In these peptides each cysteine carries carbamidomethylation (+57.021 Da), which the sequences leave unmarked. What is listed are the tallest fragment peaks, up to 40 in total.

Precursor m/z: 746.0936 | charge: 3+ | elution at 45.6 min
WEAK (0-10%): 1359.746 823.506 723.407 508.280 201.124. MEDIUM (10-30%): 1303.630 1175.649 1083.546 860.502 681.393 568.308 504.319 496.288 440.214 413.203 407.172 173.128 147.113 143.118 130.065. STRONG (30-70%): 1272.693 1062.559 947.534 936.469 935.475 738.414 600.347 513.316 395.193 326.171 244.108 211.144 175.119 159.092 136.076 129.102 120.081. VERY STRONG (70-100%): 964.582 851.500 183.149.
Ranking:
* KPDQVIGIIPIDSIFSPIQR | 99%
PTMs: none
Backbone bonds with an ion: 12 of 19
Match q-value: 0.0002
Residues the ladder does not order: K1-V5, I14-F15, P17-Q19
Labelled peaks: y1+ (175.119), y4+ (513.316), y5+ (600.347), y7+ (860.502), y8+ (947.534), y9+ (1062.559), y10+ (1175.649), y11+ (1272.693), b5+ (568.308), b6+ (681.393), b7+ (738.414), b8+ (851.500), b9+ (964.582), y4-NH3+ (496.288), b13-NH3+ (1359.746), a8+ (823.506), internal SI-CO (173.128), internal IP-CO (183.149), internal SI (201.124), internal IP (211.144), internal PID (326.171), internal PIDS (413.203), internal PDQV (440.214), immonium F (120.081)

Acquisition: The sample was digested using trypsin. Fragmentation: HCD; instrument: Q Exactive HF.